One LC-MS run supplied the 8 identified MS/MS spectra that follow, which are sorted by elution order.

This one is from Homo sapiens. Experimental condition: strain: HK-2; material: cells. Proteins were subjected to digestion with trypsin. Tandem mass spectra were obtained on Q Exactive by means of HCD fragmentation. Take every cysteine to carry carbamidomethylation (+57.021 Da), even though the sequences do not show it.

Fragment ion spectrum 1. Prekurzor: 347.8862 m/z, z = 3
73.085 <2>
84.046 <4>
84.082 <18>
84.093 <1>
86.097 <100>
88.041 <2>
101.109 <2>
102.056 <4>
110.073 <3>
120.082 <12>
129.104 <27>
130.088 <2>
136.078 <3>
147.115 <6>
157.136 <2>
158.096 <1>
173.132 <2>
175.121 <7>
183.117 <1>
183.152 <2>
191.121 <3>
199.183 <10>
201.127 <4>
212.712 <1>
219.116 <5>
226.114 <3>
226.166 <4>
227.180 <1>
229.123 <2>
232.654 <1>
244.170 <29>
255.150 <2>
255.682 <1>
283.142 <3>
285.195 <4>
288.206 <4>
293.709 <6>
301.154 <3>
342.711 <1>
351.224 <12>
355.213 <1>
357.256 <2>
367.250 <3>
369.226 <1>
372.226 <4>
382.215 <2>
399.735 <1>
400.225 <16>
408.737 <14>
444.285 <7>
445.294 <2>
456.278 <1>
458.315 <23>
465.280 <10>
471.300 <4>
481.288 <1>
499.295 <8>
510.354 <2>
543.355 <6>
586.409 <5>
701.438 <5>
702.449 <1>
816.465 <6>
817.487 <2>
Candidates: {"KGDVVVSLPK": "very high"}
Mods: none
Precursor mass error: +13.2 ppm
Protein match: Neuroblast differentiation-associated protein AHNAK (AHNAK, Q09666)
Observed mass: 1040.637 Da
Labelled peaks: 84.082 (K-NH3 immonium), 86.097 (L/I immonium), 88.041 (D immonium), 101.109 (a1), 129.104 (y1-H2O), 130.088 (y1-NH3), 147.115 (y1), 173.132 (internal SL-CO), 183.117 (internal SL-H2O), 201.127 (internal SL), 244.170 (y2), 283.142 (b3-H2O), 301.154 (b3), 357.256 (y3), 382.215 (b4-H2O), 399.735 (b8^2+), 400.225 (b4), 444.285 (y4), 471.300 (a5), 481.288 (b5-H2O), 499.295 (b5), 543.355 (y5)

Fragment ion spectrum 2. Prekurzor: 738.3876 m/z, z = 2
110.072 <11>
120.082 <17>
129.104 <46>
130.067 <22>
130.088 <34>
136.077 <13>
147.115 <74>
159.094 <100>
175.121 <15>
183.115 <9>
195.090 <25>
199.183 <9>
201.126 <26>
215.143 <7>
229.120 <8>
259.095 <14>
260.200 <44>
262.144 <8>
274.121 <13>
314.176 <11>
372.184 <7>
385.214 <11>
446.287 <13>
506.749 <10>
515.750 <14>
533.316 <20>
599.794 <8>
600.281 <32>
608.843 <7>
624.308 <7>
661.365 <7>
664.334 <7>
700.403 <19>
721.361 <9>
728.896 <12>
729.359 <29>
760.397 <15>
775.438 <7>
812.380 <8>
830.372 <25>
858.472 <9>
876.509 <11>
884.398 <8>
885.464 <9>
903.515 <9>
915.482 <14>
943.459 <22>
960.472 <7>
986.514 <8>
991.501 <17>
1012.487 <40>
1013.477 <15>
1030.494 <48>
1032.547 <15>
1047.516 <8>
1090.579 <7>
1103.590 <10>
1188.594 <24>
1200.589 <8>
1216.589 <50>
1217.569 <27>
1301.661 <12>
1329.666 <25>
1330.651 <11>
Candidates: {"NRDVDETISWIK": "very high"}
Mods: none
Precursor mass error: +12.9 ppm
Protein match: Spectrin alpha chain, non-erythrocytic 1 (SPTAN1, Q13813)
Observed mass: 1474.761 Da
Labelled peaks: 129.104 (y1-H2O), 130.088 (y1-NH3), 147.115 (y1), 159.094 (W immonium), 183.115 (internal IS-H2O), 201.126 (internal IS), 215.143 (internal TI), 260.200 (y2), 274.121 (internal SW), 506.749 (b9-H2O^2+), 515.750 (b9^2+), 533.316 (y4), 600.281 (b5), 830.372 (b7), 943.459 (b8), 1012.487 (b9-H2O), 1030.494 (b9), 1090.579 (y9), 1188.594 (y10-NH3), 1301.661 (a11), 1329.666 (b11)

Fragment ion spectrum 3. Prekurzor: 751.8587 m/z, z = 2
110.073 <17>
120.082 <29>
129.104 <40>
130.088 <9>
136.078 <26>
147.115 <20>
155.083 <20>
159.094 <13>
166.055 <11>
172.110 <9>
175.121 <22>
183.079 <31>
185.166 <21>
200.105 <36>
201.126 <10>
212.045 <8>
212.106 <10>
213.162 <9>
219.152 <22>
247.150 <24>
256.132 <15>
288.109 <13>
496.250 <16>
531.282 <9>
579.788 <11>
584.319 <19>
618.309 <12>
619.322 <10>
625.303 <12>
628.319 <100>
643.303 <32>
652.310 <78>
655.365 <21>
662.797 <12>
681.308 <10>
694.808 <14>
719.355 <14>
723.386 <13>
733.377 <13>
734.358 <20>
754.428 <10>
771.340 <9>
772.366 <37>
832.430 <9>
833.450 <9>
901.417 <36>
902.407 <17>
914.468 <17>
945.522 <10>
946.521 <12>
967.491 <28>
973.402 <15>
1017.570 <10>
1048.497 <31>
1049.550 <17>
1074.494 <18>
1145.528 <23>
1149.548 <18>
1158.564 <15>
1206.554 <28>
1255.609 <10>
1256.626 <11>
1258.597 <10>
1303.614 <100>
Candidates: {"AQPGTFEFEYASR": "very high"}
Mods: none
Precursor mass error: +12.7 ppm
Protein match: Paraspeckle component 1 (PSPC1, Q8WXF1)
Observed mass: 1501.703 Da
Labelled peaks: 120.082 (F immonium), 136.078 (Y immonium), 172.110 (a2), 175.121 (y1), 183.079 (b2-NH3), 200.105 (b2), 256.132 (internal PGT), 496.250 (y4), 625.303 (y5), 643.303 (y11-H2O^2+), 652.310 (y11^2+), 772.366 (y6), 901.417 (y7), 1048.497 (y8), 1149.548 (y9), 1206.554 (y10), 1303.614 (y11)

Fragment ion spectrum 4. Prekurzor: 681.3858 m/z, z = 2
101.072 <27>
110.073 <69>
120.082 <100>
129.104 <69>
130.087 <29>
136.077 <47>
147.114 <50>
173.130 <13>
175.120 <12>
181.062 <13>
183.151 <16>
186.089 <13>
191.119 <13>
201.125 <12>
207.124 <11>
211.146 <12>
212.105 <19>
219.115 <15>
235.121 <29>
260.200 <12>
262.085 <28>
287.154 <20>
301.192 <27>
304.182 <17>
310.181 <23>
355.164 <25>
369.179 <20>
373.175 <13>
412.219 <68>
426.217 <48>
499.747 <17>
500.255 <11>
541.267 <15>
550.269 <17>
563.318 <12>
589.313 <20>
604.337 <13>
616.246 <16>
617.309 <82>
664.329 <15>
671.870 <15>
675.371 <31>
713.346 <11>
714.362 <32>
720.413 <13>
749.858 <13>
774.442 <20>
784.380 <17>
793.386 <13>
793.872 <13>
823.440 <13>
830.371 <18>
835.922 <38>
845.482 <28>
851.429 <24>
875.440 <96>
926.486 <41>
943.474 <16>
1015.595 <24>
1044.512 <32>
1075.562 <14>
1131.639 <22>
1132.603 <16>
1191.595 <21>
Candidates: {"FAQGLAVAGDVVSK": "very high"}
Mods: none
Precursor mass error: +16.1 ppm
Protein match: Glypican-4 (GPC4, O75487)
Observed mass: 1360.757 Da
Labelled peaks: 101.072 (Q immonium), 120.082 (F immonium), 129.104 (y1-H2O), 130.087 (y1-NH3), 147.114 (y1), 191.119 (a2), 219.115 (b2), 500.255 (b5-NH3), 563.318 (y12-H2O^2+), 604.337 (y6), 675.371 (y7), 774.442 (y8), 845.482 (y9), 1015.595 (y11)

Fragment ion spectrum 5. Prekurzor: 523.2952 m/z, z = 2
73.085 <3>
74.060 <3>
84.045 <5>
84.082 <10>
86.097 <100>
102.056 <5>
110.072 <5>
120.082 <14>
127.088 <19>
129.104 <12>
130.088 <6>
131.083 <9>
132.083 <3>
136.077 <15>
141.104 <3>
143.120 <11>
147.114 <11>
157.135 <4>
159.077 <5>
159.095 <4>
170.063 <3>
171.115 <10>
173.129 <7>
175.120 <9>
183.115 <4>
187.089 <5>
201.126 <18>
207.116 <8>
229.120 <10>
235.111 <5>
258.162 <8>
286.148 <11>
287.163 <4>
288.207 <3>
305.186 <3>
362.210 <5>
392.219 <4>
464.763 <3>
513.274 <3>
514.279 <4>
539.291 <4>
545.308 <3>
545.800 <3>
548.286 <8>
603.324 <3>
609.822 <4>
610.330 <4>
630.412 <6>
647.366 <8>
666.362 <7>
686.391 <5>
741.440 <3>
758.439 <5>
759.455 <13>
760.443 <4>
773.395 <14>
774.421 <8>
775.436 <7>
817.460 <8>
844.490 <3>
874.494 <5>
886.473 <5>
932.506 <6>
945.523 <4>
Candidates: {"LDGLVWGASK": "very high"}
Mods: none
Precursor mass error: +14.8 ppm
Protein match: Elongation factor 1-delta (EEF1D, P29692)
Observed mass: 1044.576 Da
Labelled peaks: 84.082 (K-NH3 immonium), 86.097 (L/I immonium), 129.104 (y1-H2O), 130.088 (y1-NH3), 147.114 (y1), 159.095 (W immonium), 201.126 (a2), 229.120 (b2), 286.148 (b3), 305.186 (y3), 362.210 (y4), 514.279 (precursor-H2O^2+), 548.286 (y5), 647.366 (y6), 666.362 (b6-H2O), 760.443 (y7), 817.460 (y8), 932.506 (y9)

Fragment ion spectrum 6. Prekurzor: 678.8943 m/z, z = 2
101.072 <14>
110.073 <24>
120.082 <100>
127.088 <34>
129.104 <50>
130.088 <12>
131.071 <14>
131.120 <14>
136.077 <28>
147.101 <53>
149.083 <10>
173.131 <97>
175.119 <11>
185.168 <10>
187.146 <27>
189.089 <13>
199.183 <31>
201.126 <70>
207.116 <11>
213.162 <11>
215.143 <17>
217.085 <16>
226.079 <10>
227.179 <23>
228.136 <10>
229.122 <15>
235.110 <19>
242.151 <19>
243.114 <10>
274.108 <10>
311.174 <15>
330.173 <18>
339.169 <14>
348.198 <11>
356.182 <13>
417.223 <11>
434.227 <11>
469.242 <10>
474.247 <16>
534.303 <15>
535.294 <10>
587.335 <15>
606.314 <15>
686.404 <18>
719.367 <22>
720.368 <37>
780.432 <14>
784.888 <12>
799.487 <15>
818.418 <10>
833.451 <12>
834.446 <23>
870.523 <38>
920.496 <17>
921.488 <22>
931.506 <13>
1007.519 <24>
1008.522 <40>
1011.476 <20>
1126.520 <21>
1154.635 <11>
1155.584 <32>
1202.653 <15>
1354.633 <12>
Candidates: {"TGNTIALVLGGGGAR": "high"}
Mods: none
Precursor mass error: +16.2 ppm
Protein match: Patatin-like phospholipase domain-containing protein 6 (PNPLA6, Q8IY17)
Observed mass: 1355.774 Da
Labelled peaks: 175.119 (y1), 417.223 (y5), 469.242 (b5-H2O), 474.247 (y6), 587.335 (y7), 686.404 (y8), 799.487 (y9), 870.523 (y10)

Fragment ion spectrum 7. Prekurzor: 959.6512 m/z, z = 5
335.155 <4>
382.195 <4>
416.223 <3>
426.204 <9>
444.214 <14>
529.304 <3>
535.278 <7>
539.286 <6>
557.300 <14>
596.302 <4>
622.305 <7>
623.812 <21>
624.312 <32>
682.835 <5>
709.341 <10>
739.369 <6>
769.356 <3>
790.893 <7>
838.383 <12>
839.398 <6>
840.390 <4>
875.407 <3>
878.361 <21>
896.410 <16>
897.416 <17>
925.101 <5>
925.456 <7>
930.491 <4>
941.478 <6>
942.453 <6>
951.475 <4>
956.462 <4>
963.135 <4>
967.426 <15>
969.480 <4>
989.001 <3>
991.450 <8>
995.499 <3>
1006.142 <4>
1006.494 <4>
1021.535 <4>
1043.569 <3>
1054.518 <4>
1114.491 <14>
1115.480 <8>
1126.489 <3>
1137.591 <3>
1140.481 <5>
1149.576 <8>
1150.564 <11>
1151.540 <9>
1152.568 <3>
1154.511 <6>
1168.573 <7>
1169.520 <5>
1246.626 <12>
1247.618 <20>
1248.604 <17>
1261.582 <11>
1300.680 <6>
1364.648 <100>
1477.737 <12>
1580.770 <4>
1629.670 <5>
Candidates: {"LMHLTSEELNPNPDKEKPPCNAQELEECDIFFEESSSLCR at M+1": "high"}
Mods: only the fixed ones
Protein match: NudC domain-containing protein 1 (NUDCD1, Q96RS6)
Observed mass: 4793.220 Da (M+1 peak)
Labelled peaks: 335.155 (y2), 382.195 (b3), 535.278 (y4), 622.305 (y5), 624.312 (b11-H2O^2+), 709.341 (y6), 838.383 (y7), 839.398 (b22^3+), 925.101 (b24^3+), 967.426 (y8), 989.001 (b17^2+), 1054.518 (b9), 1114.491 (y9), 1150.564 (b10-H2O), 1151.540 (b10-NH3), 1168.573 (b10), 1247.618 (b11-H2O), 1248.604 (b11-NH3), 1261.582 (y10)

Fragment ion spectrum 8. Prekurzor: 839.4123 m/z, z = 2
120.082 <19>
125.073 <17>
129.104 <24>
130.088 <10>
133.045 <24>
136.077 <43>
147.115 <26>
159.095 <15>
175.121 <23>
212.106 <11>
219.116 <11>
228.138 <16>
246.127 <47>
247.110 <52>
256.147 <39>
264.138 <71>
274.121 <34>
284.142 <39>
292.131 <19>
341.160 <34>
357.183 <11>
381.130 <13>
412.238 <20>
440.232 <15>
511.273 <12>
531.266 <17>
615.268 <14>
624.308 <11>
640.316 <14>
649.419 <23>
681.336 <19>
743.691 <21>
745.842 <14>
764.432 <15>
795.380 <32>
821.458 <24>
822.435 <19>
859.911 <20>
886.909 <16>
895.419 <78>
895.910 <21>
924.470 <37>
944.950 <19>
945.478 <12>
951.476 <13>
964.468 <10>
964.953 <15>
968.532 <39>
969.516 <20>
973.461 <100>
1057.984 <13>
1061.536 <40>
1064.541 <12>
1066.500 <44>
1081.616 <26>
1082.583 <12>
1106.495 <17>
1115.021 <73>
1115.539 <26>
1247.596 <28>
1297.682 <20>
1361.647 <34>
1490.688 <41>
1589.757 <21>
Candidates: {"YGCSELFNATQFIK": "high"}
Mods: only the fixed ones
Precursor mass error: +13.8 ppm
Protein match: Sec1 family domain-containing protein 1 (SCFD1, Q8WVM8)
Observed mass: 1676.810 Da
Labelled peaks: 120.082 (F immonium), 129.104 (y1-H2O), 130.088 (y1-NH3), 133.045 (C(cam) immonium), 136.077 (Y immonium), 147.115 (y1), 381.130 (b3), 821.458 (y7), 968.532 (y8), 1081.616 (y9), 1297.682 (y11)